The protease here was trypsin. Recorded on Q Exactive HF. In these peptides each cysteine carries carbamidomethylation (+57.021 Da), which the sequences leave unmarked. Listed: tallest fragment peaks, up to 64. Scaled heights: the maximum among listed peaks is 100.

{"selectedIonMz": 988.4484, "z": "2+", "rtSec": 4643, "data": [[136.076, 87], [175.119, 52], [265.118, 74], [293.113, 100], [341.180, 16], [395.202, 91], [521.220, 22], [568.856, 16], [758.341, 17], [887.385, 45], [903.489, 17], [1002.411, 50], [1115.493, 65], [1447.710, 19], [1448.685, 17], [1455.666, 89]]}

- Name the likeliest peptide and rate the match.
  1) YEIDPDKLDEFTDYGR, 0.99

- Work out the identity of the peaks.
  136.08,immonium Y
175.12,y1
265.12,a2
293.11,b2
341.18,internal PDK
395.20,y3
521.22,b4
758.34,y6
887.39,y7
1002.41,y8
1115.49,y9
1455.67,y12

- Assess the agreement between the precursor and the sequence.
  Against the calculated m/z of 988.4496, the error is -1.2 ppm.

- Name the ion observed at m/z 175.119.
  Peak m/z 175.119 -> y1: the last residue (R), charge 1+.

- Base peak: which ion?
  You are looking at b2 at m/z 293.113, which corresponds to the first 2 residues (YE), charge 1+.

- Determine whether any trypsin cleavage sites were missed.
  Number missed: 1, directly after K7.